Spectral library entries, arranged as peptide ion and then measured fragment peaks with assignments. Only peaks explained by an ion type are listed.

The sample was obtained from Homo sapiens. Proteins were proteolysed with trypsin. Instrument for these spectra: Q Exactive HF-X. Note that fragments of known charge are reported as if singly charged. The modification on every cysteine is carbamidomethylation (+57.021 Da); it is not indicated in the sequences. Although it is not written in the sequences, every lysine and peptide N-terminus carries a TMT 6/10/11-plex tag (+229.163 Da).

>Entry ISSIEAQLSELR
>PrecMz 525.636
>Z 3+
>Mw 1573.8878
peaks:
> 101.071 0.07 "Q immonium"
> 102.055 0.16 "E immonium"
> 158.092 0.06 "y1-NH3"
> 175.119 0.20 "y1"
> 230.170 1.00 "whole tag"
> 271.177 0.07 "y2-NH3"
> 288.203 0.27 "y2"
> 315.259 0.12 "a1"
> 343.254 0.39 "b1"
> 417.245 0.05 "y3"
> 430.287 0.10 "b2"
> 489.324 0.06 "a3"
> 499.308 0.17 "b3-H2O"
> 504.278 0.36 "y4"
> 517.319 0.52 "b3"
> 612.392 0.06 "b4-H2O"
> 617.362 0.32 "y5"
> 727.409 0.06 "y6-H2O"
> 728.393 0.09 "y6-NH3"
> 745.420 0.11 "y6"
> 759.447 0.47 "b5"
> 816.457 0.12 "y7"
> 830.483 0.06 "b6"
> 945.499 0.05 "y8"
> 958.543 0.04 "b7"
Confidence: very high